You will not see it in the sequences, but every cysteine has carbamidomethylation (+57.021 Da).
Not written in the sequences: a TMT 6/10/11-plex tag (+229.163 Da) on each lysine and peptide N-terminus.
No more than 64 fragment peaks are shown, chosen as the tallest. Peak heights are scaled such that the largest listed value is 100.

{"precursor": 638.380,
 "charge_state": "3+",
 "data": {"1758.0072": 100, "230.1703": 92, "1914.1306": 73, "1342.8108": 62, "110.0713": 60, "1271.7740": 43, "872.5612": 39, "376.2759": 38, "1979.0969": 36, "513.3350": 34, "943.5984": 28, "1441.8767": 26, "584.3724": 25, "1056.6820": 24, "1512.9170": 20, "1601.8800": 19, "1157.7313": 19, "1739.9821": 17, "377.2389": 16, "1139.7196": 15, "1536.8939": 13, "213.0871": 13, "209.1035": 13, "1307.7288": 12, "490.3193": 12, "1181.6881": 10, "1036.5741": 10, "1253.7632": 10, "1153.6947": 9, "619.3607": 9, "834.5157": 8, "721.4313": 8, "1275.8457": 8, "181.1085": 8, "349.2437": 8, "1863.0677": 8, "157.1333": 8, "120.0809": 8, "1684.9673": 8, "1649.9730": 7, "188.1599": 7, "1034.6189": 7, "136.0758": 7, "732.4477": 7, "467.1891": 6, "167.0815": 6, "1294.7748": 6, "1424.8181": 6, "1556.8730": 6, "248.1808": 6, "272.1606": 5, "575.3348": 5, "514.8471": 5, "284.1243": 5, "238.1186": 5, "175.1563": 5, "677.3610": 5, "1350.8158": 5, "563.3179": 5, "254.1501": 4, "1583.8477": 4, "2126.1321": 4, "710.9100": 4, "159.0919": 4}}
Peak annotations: 376.2759 = y1 | 490.3193 = y2 | 619.3607 = y3 | 732.4477 = y4 | 1350.8158 = y7 | 1536.8939 = y8 | 377.2389 = b1 | 563.3179 = b2 | 677.3610 = b3 | 1034.6189 = b4 | 1181.6881 = b5 | 1294.7748 = b6 | 349.2437 = a1 | 1153.6947 = a5 | 120.0809 = F immonium | 159.0919 = W immonium | 230.1703 = intact tag
Ranking:
1) FWNKFLENK 0.90
Modified residues: only the fixed ones; Elemental formula: C84[13C]12H144N17[15N]3O20; Theoretical neutral mass: 1912.1179 Da; Protein match: NADH dehydrogenase [ubiquinone] 1 beta subcomplex subunit 6 (NDUFB6, O95139); Location: 46-54; Order not shown by the fragments: none

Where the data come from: Sampled organism(s): Homo sapiens. The sample: material: esophageal biopsy; multiplexed: Barrett's esophagus, paired adjacent normal and non-Barrett's control biopsies. Protease: trypsin. The instrument was Q Exactive HF-X. Where isotope peaks gave a fragment's charge, it was converted to its singly charged m/z.